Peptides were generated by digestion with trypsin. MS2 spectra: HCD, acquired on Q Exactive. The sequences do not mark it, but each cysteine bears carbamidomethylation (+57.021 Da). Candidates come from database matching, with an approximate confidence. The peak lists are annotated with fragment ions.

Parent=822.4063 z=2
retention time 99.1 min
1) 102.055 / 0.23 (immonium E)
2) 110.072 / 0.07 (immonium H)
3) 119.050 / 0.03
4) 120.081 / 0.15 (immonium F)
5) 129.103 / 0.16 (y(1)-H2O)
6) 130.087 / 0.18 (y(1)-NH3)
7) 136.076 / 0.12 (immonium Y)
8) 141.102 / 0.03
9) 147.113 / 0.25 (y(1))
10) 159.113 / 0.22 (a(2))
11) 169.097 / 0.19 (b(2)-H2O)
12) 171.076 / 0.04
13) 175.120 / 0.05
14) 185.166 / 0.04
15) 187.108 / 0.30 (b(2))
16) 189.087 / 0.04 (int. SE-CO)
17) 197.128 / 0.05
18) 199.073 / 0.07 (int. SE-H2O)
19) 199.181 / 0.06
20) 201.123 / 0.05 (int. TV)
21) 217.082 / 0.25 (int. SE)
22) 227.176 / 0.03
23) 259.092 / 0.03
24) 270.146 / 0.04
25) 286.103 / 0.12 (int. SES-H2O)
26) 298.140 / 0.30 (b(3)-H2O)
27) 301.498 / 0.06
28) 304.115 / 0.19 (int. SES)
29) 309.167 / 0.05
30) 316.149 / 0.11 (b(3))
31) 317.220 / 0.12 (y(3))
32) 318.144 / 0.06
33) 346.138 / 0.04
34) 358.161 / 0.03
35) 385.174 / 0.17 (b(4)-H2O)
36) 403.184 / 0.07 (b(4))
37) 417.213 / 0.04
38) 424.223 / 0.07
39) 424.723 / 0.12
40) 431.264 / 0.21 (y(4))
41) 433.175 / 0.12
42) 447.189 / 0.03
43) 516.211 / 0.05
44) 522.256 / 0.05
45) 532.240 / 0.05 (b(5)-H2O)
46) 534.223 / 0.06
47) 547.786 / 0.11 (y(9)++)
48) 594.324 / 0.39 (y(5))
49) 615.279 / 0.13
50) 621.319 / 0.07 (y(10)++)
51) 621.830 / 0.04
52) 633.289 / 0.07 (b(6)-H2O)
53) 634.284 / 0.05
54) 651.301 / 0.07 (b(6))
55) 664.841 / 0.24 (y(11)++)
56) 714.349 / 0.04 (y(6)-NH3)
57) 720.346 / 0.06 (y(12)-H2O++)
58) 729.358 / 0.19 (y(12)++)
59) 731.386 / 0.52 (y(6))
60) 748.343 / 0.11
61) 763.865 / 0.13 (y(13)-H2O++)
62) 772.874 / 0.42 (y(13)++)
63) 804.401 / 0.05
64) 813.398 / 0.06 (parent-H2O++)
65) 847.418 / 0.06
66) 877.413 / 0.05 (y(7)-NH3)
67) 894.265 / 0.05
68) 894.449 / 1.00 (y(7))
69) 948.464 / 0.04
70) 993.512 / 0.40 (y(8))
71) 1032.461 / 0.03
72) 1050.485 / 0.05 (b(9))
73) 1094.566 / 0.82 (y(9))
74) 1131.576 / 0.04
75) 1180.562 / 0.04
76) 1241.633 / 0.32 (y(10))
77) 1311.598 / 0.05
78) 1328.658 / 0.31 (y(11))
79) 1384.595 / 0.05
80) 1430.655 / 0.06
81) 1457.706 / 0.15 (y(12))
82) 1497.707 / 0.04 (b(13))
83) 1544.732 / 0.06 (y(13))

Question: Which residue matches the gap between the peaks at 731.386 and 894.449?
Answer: The peaks are 163.063 apart, matching tyrosine (Y) with residue mass 163.063.

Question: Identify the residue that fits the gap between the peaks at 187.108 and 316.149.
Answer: Subtraction gives 129.041, which matches the residue mass of glutamate (E) (129.043).

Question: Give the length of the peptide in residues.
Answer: Residue count: 14.

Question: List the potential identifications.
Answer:
1. VSESFTVYHYNGLK (99%)

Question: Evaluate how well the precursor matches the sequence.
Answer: The calculated value is m/z 822.4068, and the resulting error is -0.7 ppm.

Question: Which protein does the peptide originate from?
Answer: Ubiquitin carboxyl-terminal hydrolase MINDY (FAM188A, A0A8V0XPT6, Gallus gallus), residues 375 to 388.